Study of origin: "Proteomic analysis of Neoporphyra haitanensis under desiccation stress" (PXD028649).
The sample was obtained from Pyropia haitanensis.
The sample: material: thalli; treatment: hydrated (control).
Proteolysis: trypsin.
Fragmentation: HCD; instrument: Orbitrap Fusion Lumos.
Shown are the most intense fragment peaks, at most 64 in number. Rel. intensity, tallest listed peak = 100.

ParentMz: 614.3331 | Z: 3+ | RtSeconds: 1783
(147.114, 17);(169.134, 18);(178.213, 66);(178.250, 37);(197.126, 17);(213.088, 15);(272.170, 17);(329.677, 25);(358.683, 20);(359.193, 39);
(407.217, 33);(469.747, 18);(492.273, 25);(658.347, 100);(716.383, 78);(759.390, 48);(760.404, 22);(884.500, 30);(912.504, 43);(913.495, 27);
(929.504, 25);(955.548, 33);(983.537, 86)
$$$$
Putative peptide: SEFRPVPVAVTPTTPDK
Certainty: 99%
Modified residues: none
Bond coverage: 8 of 16
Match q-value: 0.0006
From protein: Uncharacterized protein (I4F81_012464, A0ACC3CIG3)
Residues: 187-203
Observed mass: 1839.977 Da
Residues the ladder does not order: S1-V6, P12-T14, P15-D16
Fragment annotation:
147.114: y1
213.088: PD internal
329.677: y6^2+
358.683: b6^2+
359.193: y3
407.217: b7^2+
492.273: b9^2+
658.347: y6
716.383: b6
759.390: y7
884.500: a8
912.504: b8
929.504: y9
955.548: a9
983.537: b9